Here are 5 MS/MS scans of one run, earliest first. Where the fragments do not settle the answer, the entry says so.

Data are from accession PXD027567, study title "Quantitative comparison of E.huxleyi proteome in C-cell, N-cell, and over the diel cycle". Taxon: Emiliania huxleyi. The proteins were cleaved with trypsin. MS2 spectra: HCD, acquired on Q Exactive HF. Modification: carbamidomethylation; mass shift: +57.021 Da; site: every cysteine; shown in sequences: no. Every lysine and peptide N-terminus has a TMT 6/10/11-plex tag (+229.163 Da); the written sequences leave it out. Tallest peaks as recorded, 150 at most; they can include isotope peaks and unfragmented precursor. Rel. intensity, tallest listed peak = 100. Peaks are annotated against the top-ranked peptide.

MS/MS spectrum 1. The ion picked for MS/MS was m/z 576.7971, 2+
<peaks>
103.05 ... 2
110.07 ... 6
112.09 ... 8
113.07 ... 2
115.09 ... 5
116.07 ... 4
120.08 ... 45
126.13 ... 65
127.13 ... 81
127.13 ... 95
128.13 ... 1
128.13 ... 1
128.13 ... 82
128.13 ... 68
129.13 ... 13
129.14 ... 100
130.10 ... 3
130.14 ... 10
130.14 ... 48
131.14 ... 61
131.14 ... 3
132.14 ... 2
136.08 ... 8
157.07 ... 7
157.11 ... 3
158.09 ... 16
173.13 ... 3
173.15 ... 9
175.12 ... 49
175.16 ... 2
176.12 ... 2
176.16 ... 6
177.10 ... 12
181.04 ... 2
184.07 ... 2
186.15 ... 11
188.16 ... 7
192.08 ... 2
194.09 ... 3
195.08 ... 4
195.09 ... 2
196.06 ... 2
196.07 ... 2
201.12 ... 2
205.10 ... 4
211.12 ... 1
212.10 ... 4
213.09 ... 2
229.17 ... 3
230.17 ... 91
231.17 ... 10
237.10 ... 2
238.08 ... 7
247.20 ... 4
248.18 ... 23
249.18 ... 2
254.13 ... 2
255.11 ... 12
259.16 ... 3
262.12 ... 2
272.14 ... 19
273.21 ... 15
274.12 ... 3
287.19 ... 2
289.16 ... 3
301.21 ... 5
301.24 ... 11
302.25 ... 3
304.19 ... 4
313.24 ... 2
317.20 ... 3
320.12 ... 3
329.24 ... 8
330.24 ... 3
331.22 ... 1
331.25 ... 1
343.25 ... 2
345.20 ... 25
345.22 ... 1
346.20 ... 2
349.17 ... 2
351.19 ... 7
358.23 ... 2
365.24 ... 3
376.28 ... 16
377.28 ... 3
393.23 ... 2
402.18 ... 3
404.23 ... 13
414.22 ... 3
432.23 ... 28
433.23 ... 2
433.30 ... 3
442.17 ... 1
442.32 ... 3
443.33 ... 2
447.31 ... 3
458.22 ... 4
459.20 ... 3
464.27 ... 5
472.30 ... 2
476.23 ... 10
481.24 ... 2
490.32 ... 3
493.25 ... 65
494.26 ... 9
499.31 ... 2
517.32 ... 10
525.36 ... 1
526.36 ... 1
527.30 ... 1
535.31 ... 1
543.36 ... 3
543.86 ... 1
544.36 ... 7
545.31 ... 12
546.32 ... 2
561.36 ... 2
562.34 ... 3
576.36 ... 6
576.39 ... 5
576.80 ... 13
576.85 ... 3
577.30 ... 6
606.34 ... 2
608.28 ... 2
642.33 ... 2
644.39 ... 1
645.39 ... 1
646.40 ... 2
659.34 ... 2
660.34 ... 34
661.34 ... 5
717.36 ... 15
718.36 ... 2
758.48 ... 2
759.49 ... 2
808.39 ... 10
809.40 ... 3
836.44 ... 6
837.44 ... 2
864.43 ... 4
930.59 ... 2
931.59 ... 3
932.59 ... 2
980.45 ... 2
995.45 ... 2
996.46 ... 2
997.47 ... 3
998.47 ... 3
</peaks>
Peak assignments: none
Peptide: unknown

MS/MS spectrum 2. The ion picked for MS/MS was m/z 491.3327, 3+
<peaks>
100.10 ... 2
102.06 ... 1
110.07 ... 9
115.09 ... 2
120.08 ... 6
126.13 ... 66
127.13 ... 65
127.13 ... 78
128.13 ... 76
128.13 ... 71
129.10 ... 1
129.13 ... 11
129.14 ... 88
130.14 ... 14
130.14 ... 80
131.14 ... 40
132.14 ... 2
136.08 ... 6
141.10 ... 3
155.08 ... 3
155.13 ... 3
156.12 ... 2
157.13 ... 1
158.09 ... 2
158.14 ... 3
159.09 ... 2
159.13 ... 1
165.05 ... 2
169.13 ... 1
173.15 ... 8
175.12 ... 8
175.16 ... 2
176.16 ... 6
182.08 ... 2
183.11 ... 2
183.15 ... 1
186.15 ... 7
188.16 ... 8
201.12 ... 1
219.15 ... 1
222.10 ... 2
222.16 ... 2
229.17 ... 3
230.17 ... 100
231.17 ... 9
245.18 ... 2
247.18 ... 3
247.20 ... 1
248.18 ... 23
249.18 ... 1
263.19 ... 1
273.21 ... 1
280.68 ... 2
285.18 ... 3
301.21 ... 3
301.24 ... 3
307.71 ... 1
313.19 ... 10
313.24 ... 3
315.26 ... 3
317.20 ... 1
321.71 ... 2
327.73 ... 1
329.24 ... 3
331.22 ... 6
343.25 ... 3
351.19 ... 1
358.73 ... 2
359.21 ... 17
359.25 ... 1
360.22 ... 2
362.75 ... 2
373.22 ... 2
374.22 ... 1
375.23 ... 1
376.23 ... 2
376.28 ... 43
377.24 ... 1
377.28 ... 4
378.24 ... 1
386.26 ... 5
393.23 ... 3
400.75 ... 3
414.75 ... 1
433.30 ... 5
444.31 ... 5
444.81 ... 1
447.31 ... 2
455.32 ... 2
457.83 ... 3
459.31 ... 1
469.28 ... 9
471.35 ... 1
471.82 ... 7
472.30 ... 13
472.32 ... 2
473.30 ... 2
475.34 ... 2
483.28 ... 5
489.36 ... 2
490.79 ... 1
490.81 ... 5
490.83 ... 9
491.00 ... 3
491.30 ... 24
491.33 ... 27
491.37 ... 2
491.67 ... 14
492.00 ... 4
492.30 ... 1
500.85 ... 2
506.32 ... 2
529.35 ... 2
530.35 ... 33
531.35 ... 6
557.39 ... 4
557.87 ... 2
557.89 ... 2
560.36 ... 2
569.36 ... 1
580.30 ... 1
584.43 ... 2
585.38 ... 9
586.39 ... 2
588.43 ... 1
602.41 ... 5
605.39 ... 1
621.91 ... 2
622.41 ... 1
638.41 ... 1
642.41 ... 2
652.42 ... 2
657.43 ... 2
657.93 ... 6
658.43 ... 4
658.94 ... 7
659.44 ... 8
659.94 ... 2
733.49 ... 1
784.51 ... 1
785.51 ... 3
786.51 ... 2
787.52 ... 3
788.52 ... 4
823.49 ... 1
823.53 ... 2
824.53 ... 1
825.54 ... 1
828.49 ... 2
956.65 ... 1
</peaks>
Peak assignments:
- 376.28: y1
- 433.30: y2
- 530.35: y3
- 444.31: y4++
- 500.85: y5++
- 557.39: y6++
- 359.21: b1
- 472.30: b2
- 585.38: b3
- 471.82: b4++
- 359.25: y1-NH3
- 331.22: a1
- 491.33: parent+++
- 584.43: int. LLK
- 102.06: immonium E
- 230.17: tag ion
- 126.13: reporter
- 127.13: reporter
- 127.13: reporter
- 128.13: reporter
- 128.13: reporter
- 129.13: reporter
- 129.14: reporter
- 130.14: reporter
- 130.14: reporter
- 131.14: reporter
- 132.14: reporter isotope
- 231.17: tag ion isotope
- 360.22: b1 isotope
- 377.28: y1 isotope
- 444.81: y4++ isotope
- 472.32: b4++ isotope
- 473.30: b2 isotope
- 491.67: parent+++ isotope
- 492.00: parent+++ 2nd isotope
- 531.35: y3 isotope
- 557.89: y6++ isotope
- 586.39: b3 isotope
Peptide: ELLKPGK, 95%
Molecular formula: C60[13C]12H125N12[15N]3O16; Bond coverage: 6 of 6; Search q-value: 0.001

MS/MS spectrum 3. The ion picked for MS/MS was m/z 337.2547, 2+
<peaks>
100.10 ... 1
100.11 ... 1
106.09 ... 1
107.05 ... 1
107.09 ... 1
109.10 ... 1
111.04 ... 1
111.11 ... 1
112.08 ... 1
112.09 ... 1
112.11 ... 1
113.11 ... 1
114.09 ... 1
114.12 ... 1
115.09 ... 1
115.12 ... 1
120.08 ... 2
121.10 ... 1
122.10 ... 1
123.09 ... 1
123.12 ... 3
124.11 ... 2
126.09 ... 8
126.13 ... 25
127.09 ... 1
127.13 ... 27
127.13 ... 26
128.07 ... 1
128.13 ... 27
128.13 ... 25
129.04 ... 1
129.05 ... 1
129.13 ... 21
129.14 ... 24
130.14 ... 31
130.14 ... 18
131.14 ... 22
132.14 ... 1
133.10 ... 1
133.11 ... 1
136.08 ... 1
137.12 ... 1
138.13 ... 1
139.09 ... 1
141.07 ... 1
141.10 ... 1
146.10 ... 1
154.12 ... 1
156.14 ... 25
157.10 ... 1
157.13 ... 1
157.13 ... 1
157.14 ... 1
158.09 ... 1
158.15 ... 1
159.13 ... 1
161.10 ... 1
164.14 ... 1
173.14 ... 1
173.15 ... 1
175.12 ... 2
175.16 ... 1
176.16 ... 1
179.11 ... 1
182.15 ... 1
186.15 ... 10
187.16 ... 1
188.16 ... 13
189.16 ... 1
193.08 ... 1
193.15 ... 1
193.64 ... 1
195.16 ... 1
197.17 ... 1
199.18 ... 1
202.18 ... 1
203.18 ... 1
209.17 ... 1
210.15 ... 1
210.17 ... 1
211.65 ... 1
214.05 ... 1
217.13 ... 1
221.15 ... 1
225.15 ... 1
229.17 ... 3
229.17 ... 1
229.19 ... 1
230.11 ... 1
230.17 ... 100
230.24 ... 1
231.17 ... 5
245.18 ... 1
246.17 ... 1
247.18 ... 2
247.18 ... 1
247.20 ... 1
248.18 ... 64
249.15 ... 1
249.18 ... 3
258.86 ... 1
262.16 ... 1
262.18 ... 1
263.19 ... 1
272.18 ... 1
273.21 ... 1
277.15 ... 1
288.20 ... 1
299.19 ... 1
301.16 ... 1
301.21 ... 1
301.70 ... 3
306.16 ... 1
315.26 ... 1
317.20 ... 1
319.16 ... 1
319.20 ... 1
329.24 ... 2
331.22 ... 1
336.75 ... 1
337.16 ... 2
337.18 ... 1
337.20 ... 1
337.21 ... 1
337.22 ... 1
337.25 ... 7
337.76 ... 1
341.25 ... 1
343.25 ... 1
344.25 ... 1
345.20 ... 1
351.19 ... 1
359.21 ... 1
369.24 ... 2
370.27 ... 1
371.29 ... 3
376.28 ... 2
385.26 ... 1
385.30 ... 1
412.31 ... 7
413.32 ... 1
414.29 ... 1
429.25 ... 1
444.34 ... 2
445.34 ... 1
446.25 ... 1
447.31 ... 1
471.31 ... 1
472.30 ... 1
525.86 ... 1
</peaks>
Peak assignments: none
Peptide: none found

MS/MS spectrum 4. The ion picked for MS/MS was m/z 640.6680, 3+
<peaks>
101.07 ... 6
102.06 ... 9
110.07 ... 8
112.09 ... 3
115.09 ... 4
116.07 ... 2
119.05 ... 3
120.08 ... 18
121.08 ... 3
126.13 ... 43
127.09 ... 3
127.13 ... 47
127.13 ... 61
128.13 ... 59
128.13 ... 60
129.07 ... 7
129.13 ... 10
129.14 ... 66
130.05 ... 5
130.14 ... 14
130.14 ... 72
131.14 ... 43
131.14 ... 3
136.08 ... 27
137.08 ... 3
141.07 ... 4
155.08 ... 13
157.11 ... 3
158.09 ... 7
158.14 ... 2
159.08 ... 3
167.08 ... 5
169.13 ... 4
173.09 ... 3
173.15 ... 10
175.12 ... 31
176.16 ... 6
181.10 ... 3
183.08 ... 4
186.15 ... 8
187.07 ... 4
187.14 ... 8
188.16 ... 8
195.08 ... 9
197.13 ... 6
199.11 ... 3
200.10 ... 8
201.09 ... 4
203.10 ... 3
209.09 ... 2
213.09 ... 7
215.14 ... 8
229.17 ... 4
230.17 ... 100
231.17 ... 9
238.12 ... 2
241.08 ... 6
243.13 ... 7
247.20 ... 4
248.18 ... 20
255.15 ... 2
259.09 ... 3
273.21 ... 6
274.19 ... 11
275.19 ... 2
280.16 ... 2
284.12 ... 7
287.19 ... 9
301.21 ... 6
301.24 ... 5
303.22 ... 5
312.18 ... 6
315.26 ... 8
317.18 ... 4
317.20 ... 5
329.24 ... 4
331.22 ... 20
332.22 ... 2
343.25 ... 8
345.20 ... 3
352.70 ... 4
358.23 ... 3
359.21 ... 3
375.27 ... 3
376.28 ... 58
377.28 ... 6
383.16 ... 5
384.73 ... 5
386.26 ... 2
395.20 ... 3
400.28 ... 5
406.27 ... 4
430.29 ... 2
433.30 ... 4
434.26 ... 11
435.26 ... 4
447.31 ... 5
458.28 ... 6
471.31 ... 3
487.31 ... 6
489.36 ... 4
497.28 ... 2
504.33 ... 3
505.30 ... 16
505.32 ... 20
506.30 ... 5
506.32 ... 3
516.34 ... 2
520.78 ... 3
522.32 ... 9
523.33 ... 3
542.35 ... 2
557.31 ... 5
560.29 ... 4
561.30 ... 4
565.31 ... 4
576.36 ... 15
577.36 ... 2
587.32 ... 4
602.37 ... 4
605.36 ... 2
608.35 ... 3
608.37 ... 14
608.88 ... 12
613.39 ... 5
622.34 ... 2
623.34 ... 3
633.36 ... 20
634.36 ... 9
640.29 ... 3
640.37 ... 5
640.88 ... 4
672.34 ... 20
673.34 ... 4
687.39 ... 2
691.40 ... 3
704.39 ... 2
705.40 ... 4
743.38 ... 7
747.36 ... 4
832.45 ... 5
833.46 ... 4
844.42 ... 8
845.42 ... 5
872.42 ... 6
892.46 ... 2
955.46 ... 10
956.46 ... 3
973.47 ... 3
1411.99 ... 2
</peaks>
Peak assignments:
- 376.28: y1
- 505.32: y2
- 576.36: y3
- 705.40: y4
- 331.22: b1
- 557.31: b3
- 672.34: b4
- 743.38: b5
- 872.42: b6
- 973.47: b7
- 487.31: y2-H2O
- 280.16: y3-NH3++
- 687.39: y4-H2O
- 955.46: b7-H2O
- 303.22: a1
- 400.28: a2
- 102.06: immonium E
- 230.17: tag ion
- 126.13: reporter
- 127.13: reporter
- 127.13: reporter
- 128.13: reporter
- 128.13: reporter
- 129.13: reporter
- 129.14: reporter
- 130.14: reporter
- 130.14: reporter
- 131.14: reporter
- 131.14: reporter
- 231.17: tag ion isotope
- 332.22: b1 isotope
- 377.28: y1 isotope
- 506.32: y2 isotope
- 577.36: y3 isotope
- 673.34: b4 isotope
- 956.46: b7-H2O isotope
Peptide: TPEDAETLEEAEK, 99%
Molecular formula: C76[13C]8H136N16[15N]2O32; Bond coverage: 10 of 12; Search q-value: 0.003; From protein: Regulator of microtubule dynamics protein 1 (EMIHUDRAFT_235994, R1EL48); Species: Emiliania huxleyi

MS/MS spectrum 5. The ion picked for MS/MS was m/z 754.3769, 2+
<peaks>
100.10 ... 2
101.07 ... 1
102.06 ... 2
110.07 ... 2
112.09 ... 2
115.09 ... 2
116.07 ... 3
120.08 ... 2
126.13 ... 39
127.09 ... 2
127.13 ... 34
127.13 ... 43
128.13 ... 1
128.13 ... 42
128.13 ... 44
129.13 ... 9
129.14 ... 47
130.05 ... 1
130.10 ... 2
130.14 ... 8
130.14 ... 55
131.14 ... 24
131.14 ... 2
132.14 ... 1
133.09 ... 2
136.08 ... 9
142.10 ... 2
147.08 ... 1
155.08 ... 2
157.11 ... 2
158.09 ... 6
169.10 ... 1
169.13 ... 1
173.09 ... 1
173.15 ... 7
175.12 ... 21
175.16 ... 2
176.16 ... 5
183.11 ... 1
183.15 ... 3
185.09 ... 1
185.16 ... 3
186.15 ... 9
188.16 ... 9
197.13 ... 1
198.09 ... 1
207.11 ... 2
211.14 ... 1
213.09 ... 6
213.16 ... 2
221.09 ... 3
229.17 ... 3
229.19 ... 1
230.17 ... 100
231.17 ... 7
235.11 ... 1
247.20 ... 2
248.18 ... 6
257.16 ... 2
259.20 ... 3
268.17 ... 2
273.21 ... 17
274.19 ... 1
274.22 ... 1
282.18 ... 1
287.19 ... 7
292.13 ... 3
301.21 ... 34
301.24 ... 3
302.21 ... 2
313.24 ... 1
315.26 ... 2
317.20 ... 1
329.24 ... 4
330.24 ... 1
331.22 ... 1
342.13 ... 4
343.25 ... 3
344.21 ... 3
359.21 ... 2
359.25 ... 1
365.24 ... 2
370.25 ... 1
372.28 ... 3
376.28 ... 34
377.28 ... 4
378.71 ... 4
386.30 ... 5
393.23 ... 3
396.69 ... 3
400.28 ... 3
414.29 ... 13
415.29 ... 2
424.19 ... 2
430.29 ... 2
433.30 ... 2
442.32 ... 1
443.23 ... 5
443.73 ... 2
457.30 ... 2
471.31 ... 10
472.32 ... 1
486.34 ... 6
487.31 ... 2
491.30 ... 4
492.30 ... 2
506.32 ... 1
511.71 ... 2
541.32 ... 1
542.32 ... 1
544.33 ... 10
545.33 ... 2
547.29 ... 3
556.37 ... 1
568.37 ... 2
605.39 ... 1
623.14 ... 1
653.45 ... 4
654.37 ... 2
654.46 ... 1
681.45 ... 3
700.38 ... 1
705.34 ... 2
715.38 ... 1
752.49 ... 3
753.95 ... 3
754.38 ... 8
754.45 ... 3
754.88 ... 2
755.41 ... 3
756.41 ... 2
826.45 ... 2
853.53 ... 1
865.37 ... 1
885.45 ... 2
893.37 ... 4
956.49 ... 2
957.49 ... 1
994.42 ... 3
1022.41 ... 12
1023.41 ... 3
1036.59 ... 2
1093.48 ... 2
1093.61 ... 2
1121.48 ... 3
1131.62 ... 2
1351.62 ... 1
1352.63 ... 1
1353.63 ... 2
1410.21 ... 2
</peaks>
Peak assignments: none
Peptide: no reliable match